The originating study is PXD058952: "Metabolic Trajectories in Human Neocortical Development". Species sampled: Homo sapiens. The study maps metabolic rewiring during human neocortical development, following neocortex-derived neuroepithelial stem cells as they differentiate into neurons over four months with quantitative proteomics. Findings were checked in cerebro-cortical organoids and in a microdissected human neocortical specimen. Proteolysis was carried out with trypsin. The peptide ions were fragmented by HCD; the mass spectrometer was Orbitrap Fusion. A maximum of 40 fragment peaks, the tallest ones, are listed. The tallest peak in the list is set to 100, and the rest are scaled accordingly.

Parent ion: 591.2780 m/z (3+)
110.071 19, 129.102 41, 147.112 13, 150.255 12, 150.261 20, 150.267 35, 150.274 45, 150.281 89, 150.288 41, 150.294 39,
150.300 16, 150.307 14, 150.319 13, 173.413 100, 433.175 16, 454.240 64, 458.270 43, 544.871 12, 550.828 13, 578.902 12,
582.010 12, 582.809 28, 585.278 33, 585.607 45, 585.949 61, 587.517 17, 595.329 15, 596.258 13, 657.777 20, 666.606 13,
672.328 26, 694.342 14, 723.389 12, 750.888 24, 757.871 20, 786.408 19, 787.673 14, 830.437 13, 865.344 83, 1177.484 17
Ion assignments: 458.270 y4 | 595.329 y5 | 723.389 y7 | 454.240 y9^2 | 865.344 b9 | 433.175 b9^2 | 1177.484 b13 | 657.777 b14^2 | 110.071 immonium H
Match: SSGRSGSMDPSGAHPSVR
P(correct): 60%
Runners-up: anything else (40%)